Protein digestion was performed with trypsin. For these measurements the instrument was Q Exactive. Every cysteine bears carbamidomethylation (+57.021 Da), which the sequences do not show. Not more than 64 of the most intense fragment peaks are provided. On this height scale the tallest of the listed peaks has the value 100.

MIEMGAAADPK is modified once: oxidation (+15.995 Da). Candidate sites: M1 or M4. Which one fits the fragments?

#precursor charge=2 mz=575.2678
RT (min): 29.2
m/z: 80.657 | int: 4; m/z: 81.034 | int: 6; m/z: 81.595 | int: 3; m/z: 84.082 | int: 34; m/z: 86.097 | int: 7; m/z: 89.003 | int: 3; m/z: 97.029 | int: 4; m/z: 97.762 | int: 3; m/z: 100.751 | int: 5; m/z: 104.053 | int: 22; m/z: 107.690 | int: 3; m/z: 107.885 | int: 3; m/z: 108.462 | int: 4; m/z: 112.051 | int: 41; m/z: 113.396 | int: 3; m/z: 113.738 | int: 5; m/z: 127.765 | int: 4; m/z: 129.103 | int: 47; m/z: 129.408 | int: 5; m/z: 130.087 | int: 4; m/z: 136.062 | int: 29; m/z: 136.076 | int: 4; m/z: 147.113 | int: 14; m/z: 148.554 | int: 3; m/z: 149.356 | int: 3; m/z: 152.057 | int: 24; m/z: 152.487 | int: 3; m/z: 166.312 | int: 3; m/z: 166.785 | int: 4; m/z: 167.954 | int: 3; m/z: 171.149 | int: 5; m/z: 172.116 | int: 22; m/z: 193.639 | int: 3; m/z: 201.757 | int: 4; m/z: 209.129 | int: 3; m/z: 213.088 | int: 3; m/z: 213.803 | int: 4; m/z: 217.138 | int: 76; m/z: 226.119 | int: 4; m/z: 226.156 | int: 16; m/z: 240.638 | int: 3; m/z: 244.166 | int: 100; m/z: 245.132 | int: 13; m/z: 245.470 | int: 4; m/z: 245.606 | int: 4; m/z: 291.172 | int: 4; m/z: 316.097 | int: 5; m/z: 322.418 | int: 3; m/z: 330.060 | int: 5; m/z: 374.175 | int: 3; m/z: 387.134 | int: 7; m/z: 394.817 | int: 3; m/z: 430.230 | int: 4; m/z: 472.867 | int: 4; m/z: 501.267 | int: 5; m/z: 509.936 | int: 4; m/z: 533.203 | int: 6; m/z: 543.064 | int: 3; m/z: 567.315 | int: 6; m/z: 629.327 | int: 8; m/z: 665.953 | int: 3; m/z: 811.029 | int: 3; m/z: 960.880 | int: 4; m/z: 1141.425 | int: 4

M4, not M1, is consistent with b2 at 245.132 and b3 at 374.175. The residue carrying it is M4: MIEM[Oxidation]GAAADPK.

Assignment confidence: confident, 99%
Peak labels: imm. K-NH3 at 84.082 | imm. L/I at 86.097 | imm. M at 104.053 | y1-H2O at 129.103 | y1-NH3 at 130.087 | y1 at 147.113 | a2 at 217.138 | y2-H2O at 226.156 | y2 at 244.166 | b2 at 245.132 | b3 at 374.175 | y4 at 430.230 | y5 at 501.267 | y7 at 629.327